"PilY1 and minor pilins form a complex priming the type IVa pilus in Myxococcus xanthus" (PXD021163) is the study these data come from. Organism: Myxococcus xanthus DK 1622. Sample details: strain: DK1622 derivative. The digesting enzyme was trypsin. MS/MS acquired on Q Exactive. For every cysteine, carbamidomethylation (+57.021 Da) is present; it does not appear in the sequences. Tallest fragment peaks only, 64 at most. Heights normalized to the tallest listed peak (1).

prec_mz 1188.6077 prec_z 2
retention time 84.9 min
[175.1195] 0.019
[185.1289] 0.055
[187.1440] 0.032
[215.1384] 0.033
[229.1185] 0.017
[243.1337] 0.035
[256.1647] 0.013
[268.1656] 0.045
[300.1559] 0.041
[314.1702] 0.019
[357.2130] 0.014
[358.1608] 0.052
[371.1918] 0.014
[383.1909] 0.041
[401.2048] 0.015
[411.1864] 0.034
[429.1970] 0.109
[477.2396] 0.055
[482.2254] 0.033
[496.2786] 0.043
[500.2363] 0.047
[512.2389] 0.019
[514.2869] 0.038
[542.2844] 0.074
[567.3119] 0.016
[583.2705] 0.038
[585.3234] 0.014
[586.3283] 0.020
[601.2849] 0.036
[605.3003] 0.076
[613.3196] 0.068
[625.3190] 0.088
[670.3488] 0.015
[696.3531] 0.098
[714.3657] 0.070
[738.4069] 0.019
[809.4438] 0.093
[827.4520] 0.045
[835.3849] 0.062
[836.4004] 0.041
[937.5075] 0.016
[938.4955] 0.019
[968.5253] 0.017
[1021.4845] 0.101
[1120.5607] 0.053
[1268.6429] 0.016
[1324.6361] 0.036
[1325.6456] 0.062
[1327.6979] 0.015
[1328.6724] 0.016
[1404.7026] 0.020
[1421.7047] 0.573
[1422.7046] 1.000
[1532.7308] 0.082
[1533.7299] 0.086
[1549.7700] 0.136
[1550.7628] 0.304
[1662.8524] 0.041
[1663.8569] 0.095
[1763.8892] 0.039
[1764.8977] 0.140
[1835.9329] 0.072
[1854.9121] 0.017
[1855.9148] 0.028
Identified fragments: 1421.7047: y(15); 1549.7700: y(16); 429.1970: b(4); 1021.4845: y(11); 696.3531: b(7)-H2O; 809.4438: b(8)-H2O; 625.3190: y(13)-H2O²⁺; 1533.7299: y(16)-NH3 13C; 1532.7308: y(16)-NH3; 605.3003: y(7); 542.2844: b(5); 714.3657: b(7); 613.3196: b(6); 835.3849: y(9); 185.1289: b(2); 477.2396: y(5); 1120.5607: y(12); 358.1608: LED internal; 827.4520: b(8); 1662.8524: y(17); 300.1559: DLA internal; 1763.8892: y(18); 514.2869: a(5); 1324.6361: y(14); 243.1337: LE internal; 411.1864: b(4)-H2O; 215.1384: TL internal; 187.1440: TL-CO internal; 314.1702: b(3); 938.4955: b(9)-NH3; 175.1195: y(1); 229.1185: DL internal; 937.5075: b(9)-H2O; 401.2048: a(4); 585.3234: a(6)
Assignment: ALEDLATLQPGFVSVTEGAGGSTR
ID confidence: secure, 99%
Mods: none
Molecular formula: C102H166N28O37
Calculated mass: 2375.1969 Da
Mass error: +1.7 ppm
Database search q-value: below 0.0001
Species: Myxococcus xanthus
Neutral mass: 2375.201 Da